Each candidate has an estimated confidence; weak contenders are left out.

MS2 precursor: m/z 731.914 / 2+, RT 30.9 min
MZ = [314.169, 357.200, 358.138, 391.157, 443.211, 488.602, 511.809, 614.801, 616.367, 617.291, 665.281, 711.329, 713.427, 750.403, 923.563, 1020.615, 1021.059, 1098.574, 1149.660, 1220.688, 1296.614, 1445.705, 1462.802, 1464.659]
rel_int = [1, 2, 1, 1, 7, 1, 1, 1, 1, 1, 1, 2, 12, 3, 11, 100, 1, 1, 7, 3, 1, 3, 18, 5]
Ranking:
1) LEAEPPLPQTLVR: almost certain, 99%
Mods: none
Monoisotopic mass: 1461.8191 Da
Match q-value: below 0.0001
From protein: DASH complex subunit DAD2 (PDIGIT_LOCUS11519, A0A9W4XUR2)
Measured neutral mass: 1461.813 Da
Residues whose order the peaks leave open: L1-E2, P6-L7, P8-R13
Fragment matches: b3+ (314.169), b4+ (443.211), y6+ (713.427), b7+ (750.403), y8+ (923.563), y9+ (1020.615), y10+ (1149.660), y11+ (1220.688)

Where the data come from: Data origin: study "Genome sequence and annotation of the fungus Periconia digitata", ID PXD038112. Sample species: Periconia digitata. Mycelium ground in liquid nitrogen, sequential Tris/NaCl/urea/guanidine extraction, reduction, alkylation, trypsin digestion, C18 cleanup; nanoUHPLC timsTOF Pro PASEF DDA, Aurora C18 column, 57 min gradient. Sample details: strain: Y3 (CNCM I-4278); material: mycelium. Proteins were proteolysed with trypsin. Acquired on timsTOF Pro.